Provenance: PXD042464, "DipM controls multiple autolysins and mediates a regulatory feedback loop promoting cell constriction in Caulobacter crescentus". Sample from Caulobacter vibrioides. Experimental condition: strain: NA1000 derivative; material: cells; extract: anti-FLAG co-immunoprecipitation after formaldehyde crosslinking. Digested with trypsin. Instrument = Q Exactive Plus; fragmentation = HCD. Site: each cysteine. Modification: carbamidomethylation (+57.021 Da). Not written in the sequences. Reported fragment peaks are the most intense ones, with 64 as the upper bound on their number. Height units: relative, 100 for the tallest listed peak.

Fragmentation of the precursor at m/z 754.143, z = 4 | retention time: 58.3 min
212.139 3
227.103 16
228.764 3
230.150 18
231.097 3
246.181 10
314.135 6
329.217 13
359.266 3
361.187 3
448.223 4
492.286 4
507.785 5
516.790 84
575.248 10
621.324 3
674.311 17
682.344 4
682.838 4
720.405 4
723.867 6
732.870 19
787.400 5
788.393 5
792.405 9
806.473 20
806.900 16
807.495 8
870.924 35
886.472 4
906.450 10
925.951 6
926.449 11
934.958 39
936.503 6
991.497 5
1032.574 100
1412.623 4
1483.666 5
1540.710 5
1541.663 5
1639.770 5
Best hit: TKVYESIVRGDDTFEAGIPESFNVLVK, confident
Modifications: none
Monoisotopic mass: 3012.5444 Da
Share of listed intensity explained: 82%
Protein: DNA-directed RNA polymerase subunit beta (rpoB, B8GZW7)
Measured neutral mass: 3012.543 Da
Ions assigned:
mz,ion
212.139,b2-H2O
227.103,internal PE
230.150,b2
246.181,y2
314.135,internal PES
329.217,b3
359.266,y3
361.187,internal FNV
492.286,b4
507.785,y9-H2O++
516.790,y9++
575.248,internal PESFN
621.324,b5
674.311,internal PESFNV
682.344,b12++
723.867,b13-H2O++
732.870,b13++
806.473,y7
870.924,b15++
906.450,b16++
925.951,b17-H2O++
926.449,b17-NH3++
934.958,b17++
991.497,b18++
1032.574,y9